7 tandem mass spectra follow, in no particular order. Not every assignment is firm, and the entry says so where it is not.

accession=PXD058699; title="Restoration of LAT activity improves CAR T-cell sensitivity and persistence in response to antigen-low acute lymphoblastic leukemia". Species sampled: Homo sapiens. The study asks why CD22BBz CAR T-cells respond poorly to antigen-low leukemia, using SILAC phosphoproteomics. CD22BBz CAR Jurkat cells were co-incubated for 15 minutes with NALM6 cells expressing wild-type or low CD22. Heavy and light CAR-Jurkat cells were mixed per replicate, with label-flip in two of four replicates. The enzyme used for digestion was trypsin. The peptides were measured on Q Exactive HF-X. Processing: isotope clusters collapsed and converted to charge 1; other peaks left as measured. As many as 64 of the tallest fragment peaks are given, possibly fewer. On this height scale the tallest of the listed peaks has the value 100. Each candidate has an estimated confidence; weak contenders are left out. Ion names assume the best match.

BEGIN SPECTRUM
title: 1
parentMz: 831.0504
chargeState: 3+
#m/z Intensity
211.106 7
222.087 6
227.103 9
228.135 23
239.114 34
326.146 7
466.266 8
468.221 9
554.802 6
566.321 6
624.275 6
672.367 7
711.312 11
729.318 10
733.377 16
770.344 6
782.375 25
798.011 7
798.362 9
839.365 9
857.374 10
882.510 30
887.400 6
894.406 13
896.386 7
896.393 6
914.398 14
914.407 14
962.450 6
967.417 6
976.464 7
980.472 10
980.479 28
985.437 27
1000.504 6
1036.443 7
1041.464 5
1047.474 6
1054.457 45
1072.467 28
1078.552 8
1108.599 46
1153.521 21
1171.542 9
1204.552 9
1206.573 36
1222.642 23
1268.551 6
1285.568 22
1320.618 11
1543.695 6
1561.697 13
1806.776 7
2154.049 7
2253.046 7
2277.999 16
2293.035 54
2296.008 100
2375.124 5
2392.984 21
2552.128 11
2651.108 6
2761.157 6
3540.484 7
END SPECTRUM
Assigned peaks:
mz,ion
770.344,y6
980.472,y8 +PL
1206.573,y10 +PE
1320.618,y11 +N
2253.046,y22
239.114,b2 +TH
326.146,b3 +S
468.221,b5 +AA
729.318,b8 +SSS
857.374,b9 +Q
914.398,b10 +G
985.437,b11 +A
1072.467,b12 +S
1171.542,b13 +V
1285.568,b14 +N
672.367,y6-H3PO4
1108.599,y10-H3PO4
554.802,y10-H3PO4 2+
1222.642,y11-H3PO4
624.275,b7-H2O
711.312,b8-H2O
839.365,b9-H2O
896.386,b10-H2O
967.417,b11-H2O
1054.457,b12-H2O
1153.521,b13-H2O
1268.551,b14-NH3
227.103,internal PE
Suggested sequence: THSAASSSQGASVNPEPLHSS[+79.9663]LDK[+4.0251] - 50% / THSAASSSQGASVNPEPLHS[+79.9663]SLDK[+4.0251] - 45%
Positional isomers that this scan does not fully resolve.
Measured neutral mass: 2490.129 Da

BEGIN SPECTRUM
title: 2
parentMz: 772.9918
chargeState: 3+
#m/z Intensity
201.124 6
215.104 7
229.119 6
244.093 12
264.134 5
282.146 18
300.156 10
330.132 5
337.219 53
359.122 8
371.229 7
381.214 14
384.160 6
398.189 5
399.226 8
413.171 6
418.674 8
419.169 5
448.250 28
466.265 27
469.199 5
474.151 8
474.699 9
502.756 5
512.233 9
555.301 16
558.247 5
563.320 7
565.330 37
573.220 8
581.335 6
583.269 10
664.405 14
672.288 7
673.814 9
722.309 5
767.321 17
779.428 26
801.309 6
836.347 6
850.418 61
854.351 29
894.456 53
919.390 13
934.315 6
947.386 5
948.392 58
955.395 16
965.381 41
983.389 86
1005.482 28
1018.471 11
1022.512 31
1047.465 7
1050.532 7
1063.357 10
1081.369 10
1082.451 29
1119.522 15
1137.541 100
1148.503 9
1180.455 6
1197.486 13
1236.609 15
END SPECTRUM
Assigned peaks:
mz,ion
337.219,y2 +WK[+4.0251]
466.265,y3 +E
565.330,y4 +V
664.405,y5 +V
779.428,y6 +D
894.456,y7 +D
1022.512,y8 +Q
1137.541,y9 +D
1236.609,y10 +V
398.189,b3 +LM[+15.9949]H
512.233,b4 +N
583.269,b5 +A
1081.369,b9
1180.455,b10 +V
448.250,y3-H2O
381.214,y6-H2O 2+
1005.482,y8-NH3
502.756,y8-H2O 2+
1119.522,y9-H2O
384.160,b7-H3PO4 2+
854.351,b8-H3PO4
934.315,b8-H2O
983.389,b9-H3PO4
1063.357,b9-H2O
1082.451,b10-H3PO4
1197.486,b11-H3PO4
767.321,precursor-NH3 3+
201.124,internal EV-CO
215.104,internal VD
229.119,internal EV
244.093,internal DQ
330.132,internal DDV
359.122,internal DQD
474.151,internal DQDD
Suggested sequence: LM[+15.9949]HNAS[+79.9663]DSEVDQDDVVEWK[+4.0251] - 98%
Precursor mass error: -0.8 ppm
Measured neutral mass: 2315.954 Da

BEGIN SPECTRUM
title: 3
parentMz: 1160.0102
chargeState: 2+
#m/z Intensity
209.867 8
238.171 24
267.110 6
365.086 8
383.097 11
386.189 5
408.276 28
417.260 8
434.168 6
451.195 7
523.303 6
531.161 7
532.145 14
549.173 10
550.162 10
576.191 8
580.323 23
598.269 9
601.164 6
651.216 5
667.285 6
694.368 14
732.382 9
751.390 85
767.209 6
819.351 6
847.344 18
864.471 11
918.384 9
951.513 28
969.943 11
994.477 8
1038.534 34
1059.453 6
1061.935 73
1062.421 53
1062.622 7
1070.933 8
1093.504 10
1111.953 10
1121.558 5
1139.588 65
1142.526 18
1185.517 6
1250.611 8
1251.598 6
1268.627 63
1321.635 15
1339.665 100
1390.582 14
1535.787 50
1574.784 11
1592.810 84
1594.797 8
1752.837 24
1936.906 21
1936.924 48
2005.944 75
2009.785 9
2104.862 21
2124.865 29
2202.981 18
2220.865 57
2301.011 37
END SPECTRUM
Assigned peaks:
mz,ion
238.171,y2 +SK[+4.0251]
408.276,y4 +GI
523.303,y5 +D
580.323,y6 +G
694.368,y7 +N
751.390,y8 +G
864.471,y9 +I
951.513,y10 +S
1038.534,y11 +S
1139.588,y12 +T
1268.627,y13 +E
1339.665,y14 +A
1535.787,y16 +PV
1592.810,y17 +G
1752.837,y18 +C[+57.0215]
1936.924,y20 +PS
383.097,b3 +QSS[+79.9663]
1250.611,y13-H2O
1251.598,y13-NH3
1574.784,y17-H2O
2005.944,y21-H3PO4
365.086,b3-H2O
549.173,b5-H2O
767.209,b7-NH3
598.269,internal PSC[+57.0215]GPV
Suggested sequence: QSS[+79.9663]PSC[+57.0215]GPVAETSSIGNGDGISK[+4.0251] - 80% / QS[+79.9663]SPSC[+57.0215]GPVAETSSIGNGDGISK[+4.0251] - 20%
Positional isomers that this scan does not fully resolve.
Measured neutral mass: 2318.006 Da

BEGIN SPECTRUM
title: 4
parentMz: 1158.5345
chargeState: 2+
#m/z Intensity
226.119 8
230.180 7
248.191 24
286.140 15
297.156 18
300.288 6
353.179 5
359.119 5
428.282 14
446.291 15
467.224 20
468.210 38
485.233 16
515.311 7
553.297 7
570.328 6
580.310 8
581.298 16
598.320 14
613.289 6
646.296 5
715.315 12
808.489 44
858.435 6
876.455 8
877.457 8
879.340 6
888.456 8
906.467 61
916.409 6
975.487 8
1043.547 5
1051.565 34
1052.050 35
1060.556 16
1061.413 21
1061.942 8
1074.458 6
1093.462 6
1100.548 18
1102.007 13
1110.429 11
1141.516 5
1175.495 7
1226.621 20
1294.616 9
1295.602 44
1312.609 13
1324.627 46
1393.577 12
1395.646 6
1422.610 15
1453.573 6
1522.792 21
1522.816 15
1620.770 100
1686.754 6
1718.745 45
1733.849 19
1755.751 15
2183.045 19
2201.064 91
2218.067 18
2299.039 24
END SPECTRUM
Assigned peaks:
mz,ion
248.191,y2 +PK[+4.0251]
446.291,y4 +PT
613.289,y5 +S[+79.9663]
906.467,y8 +PPV
1422.610,y12
1718.745,y15 +PQA
916.409,y16 2+ +I
485.233,b5
598.320,b6 +I
230.180,y2-H2O
428.282,y4-H2O
515.311,y5-H3PO4
808.489,y8-H3PO4
888.456,y8-H2O
975.487,y9-H3PO4
1324.627,y12-H3PO4
1395.646,y13-H3PO4
1620.770,y15-H3PO4
1733.849,y16-H3PO4
353.179,b4-NH3
467.224,b5-H2O
468.210,b5-NH3
580.310,b6-H2O
581.298,b6-NH3
876.455,b9-H2O
1312.609,b13-H3PO4
1393.577,b13-NH3
1686.754,b16-NH3
1074.458,b20-H2O 2+
570.328,a6
226.119,internal PQ
286.140,internal LGD
297.156,internal PQA
646.296,internal PQAPHD
877.457,b9-H2O 13C
Suggested sequence: QALGDIPQAPHDS[+79.9663]PPVS[+79.9663]PTPK[+4.0251] - 85%
Precursor mass error: +0.3 ppm
Measured neutral mass: 2315.054 Da

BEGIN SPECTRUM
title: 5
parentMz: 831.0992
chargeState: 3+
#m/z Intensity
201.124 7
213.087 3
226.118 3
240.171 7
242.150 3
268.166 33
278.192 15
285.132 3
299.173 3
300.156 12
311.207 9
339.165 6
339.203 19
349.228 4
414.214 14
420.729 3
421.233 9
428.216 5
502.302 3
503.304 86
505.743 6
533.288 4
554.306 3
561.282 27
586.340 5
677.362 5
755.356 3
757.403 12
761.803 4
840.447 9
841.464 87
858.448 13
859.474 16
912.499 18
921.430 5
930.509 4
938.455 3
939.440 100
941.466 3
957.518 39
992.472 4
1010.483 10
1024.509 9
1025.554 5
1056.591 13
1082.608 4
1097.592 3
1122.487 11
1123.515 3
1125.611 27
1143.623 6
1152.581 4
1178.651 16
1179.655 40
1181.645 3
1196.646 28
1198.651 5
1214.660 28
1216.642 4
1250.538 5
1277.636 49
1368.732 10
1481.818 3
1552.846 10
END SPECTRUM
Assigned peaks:
mz,ion
278.192,y2 +PR[+6.0201]
349.228,y3 +A
503.304,y5 +PG
755.356,y7 +AT[+79.9663]
939.440,y9 +PS
1010.483,y10 +A
505.743,y10 2+
1277.636,y13 +PGL
414.214,b3 +YIH
561.282,b4 +F
757.403,b6 +PV
858.448,b7 +T
957.518,b8 +V
1056.591,b9 +V
1143.623,b10 +S
1214.660,b11 +A
1368.732,b13 +PG
1481.818,b14 +L
1552.846,b15 +A
586.340,y6-H3PO4
841.464,y9-H3PO4
921.430,y9-H2O
421.233,y9-H3PO4 2+
912.499,y10-H3PO4
992.472,y10-H2O
1082.608,y12-H3PO4
1179.655,y13-H3PO4
840.447,b7-H2O
420.729,b7-H2O 2+
1125.611,b10-H2O
1196.646,b11-H2O
533.288,a4
201.124,internal VT
226.118,internal APG
242.150,internal GLA
268.166,internal PGL
285.132,internal HF
339.203,internal APGL
Suggested sequence: YIHFPVTVVSAPGLAPSAT[+79.9663]PGAPR[+6.0201] - 99%
Precursor mass error: -0.4 ppm
Measured neutral mass: 2490.276 Da

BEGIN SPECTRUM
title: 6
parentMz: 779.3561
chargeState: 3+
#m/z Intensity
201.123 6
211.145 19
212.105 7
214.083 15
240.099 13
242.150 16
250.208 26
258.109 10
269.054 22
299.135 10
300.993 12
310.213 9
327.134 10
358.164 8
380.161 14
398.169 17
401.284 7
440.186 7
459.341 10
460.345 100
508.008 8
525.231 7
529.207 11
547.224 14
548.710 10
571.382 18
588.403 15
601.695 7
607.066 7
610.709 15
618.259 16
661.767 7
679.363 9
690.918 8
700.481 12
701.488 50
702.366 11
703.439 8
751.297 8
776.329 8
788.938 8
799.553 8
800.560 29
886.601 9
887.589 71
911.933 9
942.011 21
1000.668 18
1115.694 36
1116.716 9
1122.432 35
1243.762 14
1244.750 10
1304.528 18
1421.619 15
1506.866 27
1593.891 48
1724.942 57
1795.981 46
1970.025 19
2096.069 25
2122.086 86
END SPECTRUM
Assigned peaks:
mz,ion
250.208,y2 +VK[+4.0251]
460.345,y4 +PI
588.403,y5 +Q
701.488,y6 +I
800.560,y7 +V
887.589,y8 +S
1000.668,y9 +L
1115.694,y10 +D
1243.762,y11 +Q
690.918,y12 2+ +H
269.054,b2 +S[+79.9663]T
571.382,y5-NH3
1506.866,y14-H3PO4
1593.891,y15-H3PO4
1724.942,y16-H3PO4
1795.981,y17-H3PO4
942.011,y18-H3PO4 2+
1970.025,y19-H3PO4
258.109,b3-H3PO4
547.224,b6-H3PO4
201.123,internal LS
211.145,internal PI
242.150,internal IQ
310.213,internal PIV
Suggested sequence: S[+79.9663]TSSAMSGS[+79.9663]HQDLSVIQPIVK[+4.0251] - 35% / ST[+79.9663]SSAMSGS[+79.9663]HQDLSVIQPIVK[+4.0251] - 25% / S[+79.9663]TSSAMS[+79.9663]GSHQDLSVIQPIVK[+4.0251] - 15% / ST[+79.9663]SSAMS[+79.9663]GSHQDLSVIQPIVK[+4.0251] - 10%
Positional isomers that this scan does not fully resolve.
Measured neutral mass: 2335.046 Da

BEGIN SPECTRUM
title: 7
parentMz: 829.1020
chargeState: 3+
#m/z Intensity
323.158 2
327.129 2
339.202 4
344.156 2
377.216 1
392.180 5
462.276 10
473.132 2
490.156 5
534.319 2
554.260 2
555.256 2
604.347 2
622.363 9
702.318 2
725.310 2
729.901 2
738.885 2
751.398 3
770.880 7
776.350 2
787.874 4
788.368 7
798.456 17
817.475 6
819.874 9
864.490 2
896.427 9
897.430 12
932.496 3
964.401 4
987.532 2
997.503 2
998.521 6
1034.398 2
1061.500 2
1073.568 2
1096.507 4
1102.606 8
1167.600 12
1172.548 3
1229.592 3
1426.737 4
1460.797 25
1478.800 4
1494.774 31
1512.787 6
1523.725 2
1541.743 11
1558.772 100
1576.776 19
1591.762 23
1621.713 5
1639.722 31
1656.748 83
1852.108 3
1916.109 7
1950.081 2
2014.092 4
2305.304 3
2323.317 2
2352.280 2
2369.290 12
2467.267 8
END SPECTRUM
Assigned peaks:
mz,ion
534.319,y5
817.475,y8 +PVS
932.496,y9 +D
2014.092,y18
344.156,b3 +QSQ
622.363,y12-NH3 2+
1916.109,y18-H3PO4
1950.081,y18-CH4SO
327.129,b3-NH3
Suggested sequence: QSQQPM[+15.9949]K[+4.0251]PIS[+79.9663]PVK[+4.0251]DPVSPASQK[+4.0251] - 55%
Measured neutral mass: 2484.284 Da